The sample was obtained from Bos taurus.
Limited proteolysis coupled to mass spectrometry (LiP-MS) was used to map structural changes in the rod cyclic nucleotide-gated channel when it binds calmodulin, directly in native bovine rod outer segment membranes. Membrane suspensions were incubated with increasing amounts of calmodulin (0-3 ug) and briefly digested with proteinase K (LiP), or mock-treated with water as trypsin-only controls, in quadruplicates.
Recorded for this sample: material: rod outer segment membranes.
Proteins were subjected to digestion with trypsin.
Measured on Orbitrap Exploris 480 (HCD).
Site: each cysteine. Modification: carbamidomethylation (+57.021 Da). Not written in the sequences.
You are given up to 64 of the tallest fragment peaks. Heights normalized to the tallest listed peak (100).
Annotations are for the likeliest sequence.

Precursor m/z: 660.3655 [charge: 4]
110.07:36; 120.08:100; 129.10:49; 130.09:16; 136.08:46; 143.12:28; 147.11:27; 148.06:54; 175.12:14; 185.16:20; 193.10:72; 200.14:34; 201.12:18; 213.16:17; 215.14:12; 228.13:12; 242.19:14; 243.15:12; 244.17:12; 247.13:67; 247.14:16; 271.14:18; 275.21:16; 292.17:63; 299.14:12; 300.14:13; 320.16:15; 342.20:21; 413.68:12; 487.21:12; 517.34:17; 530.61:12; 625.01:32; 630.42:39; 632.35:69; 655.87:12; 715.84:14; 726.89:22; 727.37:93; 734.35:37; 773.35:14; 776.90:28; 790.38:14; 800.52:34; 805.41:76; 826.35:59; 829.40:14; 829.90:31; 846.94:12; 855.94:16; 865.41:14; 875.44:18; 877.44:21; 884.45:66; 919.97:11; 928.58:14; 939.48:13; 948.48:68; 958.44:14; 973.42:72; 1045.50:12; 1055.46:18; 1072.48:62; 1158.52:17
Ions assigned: [(147.11, "y1+ +K"), (275.21, "y2+ +K"), (517.34, "y4+ +EI"), (630.42, "y5+ +L"), (800.52, "y7+ +GL"), (928.58, "y9+ +GA"), (213.16, "b2+ +IV"), (727.37, "b12++"), (776.90, "b13++ +V"), (805.41, "b14++ +G"), (855.94, "b15++ +T"), (884.45, "b16++ +G"), (919.97, "b17++ +A"), (948.48, "b18++ +G"), (129.10, "y1-H2O+"), (130.09, "y1-NH3+"), (846.94, "b15-H2O++"), (875.44, "b16-H2O++"), (939.48, "b18-H2O++"), (185.16, "a2+"), (655.87, "precursor-H2O++++")]
Assignment: IVSRPEELREEDVGTGAGLLEIKK (99%)
Modified residues: none | Matched intensity: 34% | Backbone bonds with an ion: 12 of 23 | Organism: Bos taurus | Neutral mass: 2637.433 Da